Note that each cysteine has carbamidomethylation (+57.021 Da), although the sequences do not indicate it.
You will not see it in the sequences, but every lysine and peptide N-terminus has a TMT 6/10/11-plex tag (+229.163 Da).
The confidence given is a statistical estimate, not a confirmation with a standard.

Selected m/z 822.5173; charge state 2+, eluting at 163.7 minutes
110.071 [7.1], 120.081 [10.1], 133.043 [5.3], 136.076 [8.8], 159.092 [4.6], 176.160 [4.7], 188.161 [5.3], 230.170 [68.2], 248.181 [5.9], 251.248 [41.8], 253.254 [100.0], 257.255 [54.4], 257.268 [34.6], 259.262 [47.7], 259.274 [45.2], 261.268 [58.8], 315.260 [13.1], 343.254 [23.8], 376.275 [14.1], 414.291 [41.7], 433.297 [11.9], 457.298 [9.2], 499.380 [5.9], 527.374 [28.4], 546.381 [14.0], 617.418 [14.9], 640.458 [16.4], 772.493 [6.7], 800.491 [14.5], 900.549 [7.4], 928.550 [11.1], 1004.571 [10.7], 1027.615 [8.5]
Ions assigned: 376.275 -> y1 +K | 433.297 -> y2 +G | 546.381 -> y3 +L | 617.418 -> y4 +A | 1004.571 -> y7 +CQV | 343.254 -> b1 +L | 414.291 -> b2 +A | 527.374 -> b3 +L | 640.458 -> b4 +L | 800.491 -> b5 +C | 928.550 -> b6 +Q | 1027.615 -> b7 +V | 315.260 -> a1 | 499.380 -> a3 | 772.493 -> a5 | 900.549 -> a6 | 133.043 -> immonium C(cam) | 230.170 -> intact tag
Call: LALLCQVALGK (99%)
Mods: only the fixed ones
Elemental formula: C69[13C]8H136N16[15N]2O18S
Precursor error: -0.6 ppm
Cleavages seen: 10 of 10
Protein's organism: Mytilus galloprovincialis

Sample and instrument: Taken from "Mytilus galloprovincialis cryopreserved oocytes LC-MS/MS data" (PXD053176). The sample was prepared from Mytilus galloprovincialis. Recorded for this sample: material: oocytes; multiplexed conditions: seawater control, DMSO 1.5 M, ethylene glycol 1.5 M, each cryoprotectant with flash freezing or monitored slow freezing; fraction: 8. Digestion of the proteins employed trypsin. Measured on LTQ Orbitrap Elite.